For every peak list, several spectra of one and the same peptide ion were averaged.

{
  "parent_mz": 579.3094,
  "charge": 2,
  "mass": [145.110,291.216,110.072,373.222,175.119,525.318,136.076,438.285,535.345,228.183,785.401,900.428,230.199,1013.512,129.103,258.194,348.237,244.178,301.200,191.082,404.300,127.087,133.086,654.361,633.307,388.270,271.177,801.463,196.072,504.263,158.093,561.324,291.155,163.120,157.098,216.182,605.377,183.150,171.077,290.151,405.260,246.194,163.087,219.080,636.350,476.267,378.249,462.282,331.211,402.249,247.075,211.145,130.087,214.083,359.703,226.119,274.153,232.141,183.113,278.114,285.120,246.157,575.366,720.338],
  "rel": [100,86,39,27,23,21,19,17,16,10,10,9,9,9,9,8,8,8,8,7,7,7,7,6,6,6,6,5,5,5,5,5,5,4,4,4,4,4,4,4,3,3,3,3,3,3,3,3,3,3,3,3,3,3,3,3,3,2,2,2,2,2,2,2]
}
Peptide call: (+144.10)-IDMESFK(+144.10)
Conf.: secure
PTMs: an iTRAQ 4-plex tag on the N-terminus and an iTRAQ 4-plex tag on K7 | Molecular formula: C46[13C]6H84N10[15N]2O15S | Theoretical neutral mass: 1156.6042 Da
Fragment annotation: 145.11 (intact tag), 291.22 (y1), 373.22 (b2), 525.32 (y3), 438.29 (y2), 785.40 (y5), 900.43 (y6), 230.20 (a1), 258.19 (b1), 654.36 (y4), 633.31 (b4), 504.26 (b3), 636.35 (y4-H2O), 476.27 (a3), 720.34 (b5)

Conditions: The sample was obtained from Plasmodium falciparum. Dissociation method: HCD.